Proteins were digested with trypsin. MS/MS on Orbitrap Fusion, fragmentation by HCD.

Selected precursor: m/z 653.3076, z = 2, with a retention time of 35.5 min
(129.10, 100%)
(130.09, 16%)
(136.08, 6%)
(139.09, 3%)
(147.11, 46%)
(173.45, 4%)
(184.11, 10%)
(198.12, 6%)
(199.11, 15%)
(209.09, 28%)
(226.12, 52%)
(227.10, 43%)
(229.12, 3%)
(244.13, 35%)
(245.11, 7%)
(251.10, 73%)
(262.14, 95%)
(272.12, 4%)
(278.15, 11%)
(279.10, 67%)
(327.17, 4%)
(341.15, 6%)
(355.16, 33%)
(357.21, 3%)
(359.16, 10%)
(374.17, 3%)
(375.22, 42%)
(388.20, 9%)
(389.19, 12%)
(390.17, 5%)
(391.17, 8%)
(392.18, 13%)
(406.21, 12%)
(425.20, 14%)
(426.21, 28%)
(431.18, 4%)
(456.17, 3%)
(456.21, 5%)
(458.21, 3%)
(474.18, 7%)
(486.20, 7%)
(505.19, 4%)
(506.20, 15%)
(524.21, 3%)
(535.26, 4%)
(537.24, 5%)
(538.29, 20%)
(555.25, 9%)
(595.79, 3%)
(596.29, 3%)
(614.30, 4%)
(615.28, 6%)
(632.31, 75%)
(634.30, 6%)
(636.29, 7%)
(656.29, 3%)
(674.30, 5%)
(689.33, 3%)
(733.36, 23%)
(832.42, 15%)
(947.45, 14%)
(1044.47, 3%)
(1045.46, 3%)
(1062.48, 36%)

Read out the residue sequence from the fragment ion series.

Precursor record: m/z 653.3076 | charge 2+ | neutral mass 1304.601 Da.

We read the y series from the C-terminus, starting from water plus a proton (19.018):
y1 147.11: +128.09 = K
y2 278.15: +131.04 = M
y3 406.21: +128.06 = Q
y4 535.26: +129.05 = E
y5 632.31: +97.05 = P
y6 733.36: +101.05 = T
y7 832.42: +99.06 = V
y8 947.45: +115.03 = D
y9 1062.48: +115.03 = maybe D
Remainder from the last y ion to MH+: 243.13 = a mass that would fit D + K, or R + S

For the b series, read from the N-terminus and start from a proton (1.007):
b2 244.13: +243.12 = a mass that would fit D + K, or R + S
b3 359.16: +115.03 = maybe D
b4 474.18: +115.02 = D
b6 674.30: +200.12 = a mass that would fit L/I + S, or T + V

That gives (243.12 Da)(115.03 Da)DVTPEQMK; these steps do not settle the rest.

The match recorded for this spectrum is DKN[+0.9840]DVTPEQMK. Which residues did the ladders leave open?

- DK: calculated 243.122, observed 243.12
- N[+0.9840]: calculated 115.027, observed 115.03
Calculated mass 1304.592 Da; observed 1304.601 Da.

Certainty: 99%
Peak identities: 147.11 -> y1 | 278.15 -> y2 | 406.21 -> y3 | 535.26 -> y4 | 632.31 -> y5 | 733.36 -> y6 | 832.42 -> y7 | 947.45 -> y8 | 1062.48 -> y9 | 595.79 -> y10²⁺ | 244.13 -> b2 | 359.16 -> b3 | 474.18 -> b4 | 674.30 -> b6 | 129.10 -> y1-H2O | 130.09 -> y1-NH3 | 388.20 -> y3-H2O | 389.19 -> y3-NH3 | 614.30 -> y5-H2O | 615.28 -> y5-NH3 | 1044.47 -> y9-H2O | 1045.46 -> y9-NH3 | 226.12 -> b2-H2O | 227.10 -> b2-NH3 | 341.15 -> b3-H2O | 456.17 -> b4-H2O | 656.29 -> b6-H2O | 199.11 -> internal TP | 355.16 -> internal PEQ | 431.18 -> internal N[+0.9840]DVT | 456.21 -> internal TPEQ | 486.20 -> internal PEQM | 596.29 -> y10²⁺ iso1